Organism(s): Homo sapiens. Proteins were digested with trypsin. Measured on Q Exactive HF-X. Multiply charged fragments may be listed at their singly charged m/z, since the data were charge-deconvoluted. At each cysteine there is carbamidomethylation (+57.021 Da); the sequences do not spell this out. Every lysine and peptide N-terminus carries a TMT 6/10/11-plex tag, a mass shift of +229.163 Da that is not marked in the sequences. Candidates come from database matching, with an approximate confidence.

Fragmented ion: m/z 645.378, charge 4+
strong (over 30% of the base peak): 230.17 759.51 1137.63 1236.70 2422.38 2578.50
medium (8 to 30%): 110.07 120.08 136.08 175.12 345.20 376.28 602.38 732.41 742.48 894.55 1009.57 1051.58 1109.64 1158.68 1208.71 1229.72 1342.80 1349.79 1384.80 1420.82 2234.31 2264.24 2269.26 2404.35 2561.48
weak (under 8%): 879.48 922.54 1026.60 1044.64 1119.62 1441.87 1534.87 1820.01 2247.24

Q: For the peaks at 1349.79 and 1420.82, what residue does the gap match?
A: The separation is 71.03, consistent with alanine (A) at residue mass 71.04.

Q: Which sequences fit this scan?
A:
1. DGKYSQVLANGLDNKLR, 0.99

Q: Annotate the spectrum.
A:
  136.08 immonium Y
  175.12 y1
  230.17 intact tag
  345.20 b1
  742.48 y4-NH3
  759.51 y4
  894.55 a4
  922.54 b4
  1009.57 b5
  1044.64 y7
  1109.64 a6
  1119.62 b6-H2O
  1137.63 b6
  1158.68 y8
  1208.71 a7
  1229.72 y9
  1236.70 b7
  1342.80 y10
  1349.79 b8
  1420.82 b9
  1441.87 y11
  1534.87 b10
  1820.01 b13
  2234.31 y16
  2578.50 p

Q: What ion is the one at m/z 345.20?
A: At m/z 345.20: b1, corresponding to the first residue (D), charge 1+.